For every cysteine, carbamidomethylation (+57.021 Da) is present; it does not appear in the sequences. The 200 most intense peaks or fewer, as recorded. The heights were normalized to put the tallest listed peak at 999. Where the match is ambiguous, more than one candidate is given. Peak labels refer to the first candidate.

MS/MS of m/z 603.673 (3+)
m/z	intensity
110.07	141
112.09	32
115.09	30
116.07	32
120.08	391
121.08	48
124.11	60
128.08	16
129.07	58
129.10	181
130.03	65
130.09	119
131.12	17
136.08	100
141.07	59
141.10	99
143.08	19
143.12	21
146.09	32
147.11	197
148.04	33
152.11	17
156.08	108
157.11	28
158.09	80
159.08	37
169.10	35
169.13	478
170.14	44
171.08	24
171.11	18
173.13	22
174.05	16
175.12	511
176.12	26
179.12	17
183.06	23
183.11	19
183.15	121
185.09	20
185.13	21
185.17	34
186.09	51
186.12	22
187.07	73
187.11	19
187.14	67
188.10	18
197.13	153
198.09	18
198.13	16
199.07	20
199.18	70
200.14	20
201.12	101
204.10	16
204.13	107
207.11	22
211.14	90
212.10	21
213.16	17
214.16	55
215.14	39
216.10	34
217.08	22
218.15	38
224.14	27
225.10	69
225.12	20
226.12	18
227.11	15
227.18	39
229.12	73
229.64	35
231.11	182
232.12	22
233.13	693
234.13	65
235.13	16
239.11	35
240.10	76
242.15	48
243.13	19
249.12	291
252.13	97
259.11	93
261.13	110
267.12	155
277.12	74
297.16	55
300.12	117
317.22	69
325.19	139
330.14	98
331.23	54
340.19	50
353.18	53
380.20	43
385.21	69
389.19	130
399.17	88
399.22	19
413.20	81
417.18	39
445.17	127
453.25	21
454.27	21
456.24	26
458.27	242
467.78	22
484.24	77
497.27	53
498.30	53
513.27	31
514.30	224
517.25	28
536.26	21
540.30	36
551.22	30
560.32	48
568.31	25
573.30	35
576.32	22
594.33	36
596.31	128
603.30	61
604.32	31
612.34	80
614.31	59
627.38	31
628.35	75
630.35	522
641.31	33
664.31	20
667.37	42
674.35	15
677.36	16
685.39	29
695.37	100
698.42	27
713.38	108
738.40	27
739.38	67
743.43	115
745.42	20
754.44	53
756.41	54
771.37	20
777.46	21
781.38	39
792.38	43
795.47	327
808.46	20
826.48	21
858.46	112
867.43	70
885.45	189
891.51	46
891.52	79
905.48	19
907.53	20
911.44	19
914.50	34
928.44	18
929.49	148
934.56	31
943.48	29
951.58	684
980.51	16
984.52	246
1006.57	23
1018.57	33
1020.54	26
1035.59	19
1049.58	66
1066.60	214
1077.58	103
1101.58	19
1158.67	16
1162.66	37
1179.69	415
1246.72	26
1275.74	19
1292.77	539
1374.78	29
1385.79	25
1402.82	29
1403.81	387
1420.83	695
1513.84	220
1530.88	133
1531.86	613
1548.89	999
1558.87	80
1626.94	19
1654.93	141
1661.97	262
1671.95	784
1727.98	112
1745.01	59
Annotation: 175.12: y1, 514.30: y4, 627.38: y5, 698.42: y6, 795.47: y7, 951.58: y8, 1066.60: y9, 1179.69: y10, 1292.77: y11, 1420.83: y12, 1548.89: y13, 1661.97: y14, 261.13: b2, 389.19: b3, 517.25: b4, 157.11: y1-H2O, 158.09: y1-NH3, 497.27: y4-NH3, 777.46: y7-H2O, 467.78: y8-NH3(2+), 1049.58: y9-NH3, 1162.66: y10-NH3, 1275.74: y11-NH3, 1402.82: y12-H2O, 1403.81: y12-NH3, 1530.88: y13-H2O, 1531.86: y13-NH3, 197.13: b2-CH4SO, 325.19: b3-CH4SO, 233.13: a2, 141.10: int(PA-CO), 169.10: int(PA), 183.15: int(LP-CO), 185.13: int(AL), 199.18: int(LI-CO), 201.12: int(ID-CO), 211.14: int(LP), 214.16: int(LQ-CO), 215.14: int(LE-CO), 225.12: int(LE-H2O), 227.18: int(LI), 229.12: int(ID), 242.15: int(LQ), 243.13: int(LE), 112.09: immonium R-NH3, 176.12: y1 isotope, 198.13: b2-CH4SO isotope, 234.13: a2 isotope
Candidates:
1. M[Oxidation]LQQLIDRPALPLER - 0.99
Share of listed intensity explained: 45%
Cleavages seen: 12 of 14
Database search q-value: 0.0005
Specificity: one end was not made by the enzyme
Stretches of unproven order: P12-E14

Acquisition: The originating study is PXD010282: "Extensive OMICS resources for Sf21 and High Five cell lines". Species listed for the study: Spodoptera frugiperda and Trichoplusia ni. Sample details: strain: Sf21; material: cells; extract: tryptic peptides, high pH reversed-phase prefractionated; method: MaxQuant Andromeda peak list, HCD FTMS. Proteolysis was carried out with trypsin. The software merged each recognised isotope cluster into one peak at charge 1.